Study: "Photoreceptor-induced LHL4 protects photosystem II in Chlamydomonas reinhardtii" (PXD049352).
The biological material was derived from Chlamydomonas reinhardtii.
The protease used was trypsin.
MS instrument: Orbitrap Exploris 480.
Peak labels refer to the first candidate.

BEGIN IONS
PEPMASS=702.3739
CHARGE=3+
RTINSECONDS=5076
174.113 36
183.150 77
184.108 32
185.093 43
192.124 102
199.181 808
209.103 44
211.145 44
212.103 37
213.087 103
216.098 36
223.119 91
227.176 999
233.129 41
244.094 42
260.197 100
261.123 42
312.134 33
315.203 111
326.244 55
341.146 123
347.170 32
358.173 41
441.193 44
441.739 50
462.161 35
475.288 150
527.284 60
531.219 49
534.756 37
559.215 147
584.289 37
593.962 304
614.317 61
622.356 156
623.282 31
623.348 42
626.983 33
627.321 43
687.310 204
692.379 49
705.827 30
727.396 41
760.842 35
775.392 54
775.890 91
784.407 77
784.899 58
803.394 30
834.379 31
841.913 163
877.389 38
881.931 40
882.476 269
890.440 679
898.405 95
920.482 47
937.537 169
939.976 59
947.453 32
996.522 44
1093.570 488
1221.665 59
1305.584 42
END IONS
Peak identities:
| m/z | ion |
|---|---|
| 184.108 | internal PN-CO |
| 185.093 | internal PD-CO |
| 199.181 | a2 |
| 212.103 | internal PN |
| 213.087 | internal PD |
| 216.098 | internal SQ |
| 227.176 | b2 |
| 233.129 | internal PY-CO |
| 244.094 | internal DQ |
| 260.197 | y2 |
| 261.123 | internal PY |
| 326.244 | b3 |
| 341.146 | internal PDQ |
| 347.170 | internal W[+31.9898]K |
| 441.739 | y7 2+ |
| 462.161 | internal DQW[+31.9898] |
| 475.288 | y4 |
| 559.215 | internal PDQW[+31.9898] |
| 593.962 | y14 3+ |
| 622.356 | y5 |
| 623.282 | internal PYFSQ |
| 626.983 | y15 3+ |
| 627.321 | y15 3+ isotope |
| 687.310 | internal PDQW[+31.9898]K |
| 775.392 | y12-H2O 2+ |
| 775.890 | y12-NH3 2+ |
| 784.407 | y12 2+ |
| 841.913 | y13 2+ |
| 881.931 | y14-NH3 2+ |
| 882.476 | y7 |
| 890.440 | y14 2+ |
| 939.976 | y15 2+ |
| 996.522 | y8 |
| 1093.570 | y9 |
| 1221.665 | y10 |
Candidate: LLVPDQW[+31.9898]KPNPYFSQLK
Confidence: fairly confident
PTMs: dioxidation on W7
Theoretical neutral mass: 2104.0993 Da
Matched intensity: 78%
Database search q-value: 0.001
Protein's organism: Chlamydomonas reinhardtii
Neutral mass: 2104.100 Da
Residues the ladder does not order: Q6-W7, P11-Y12, S14-Q15, L16-K17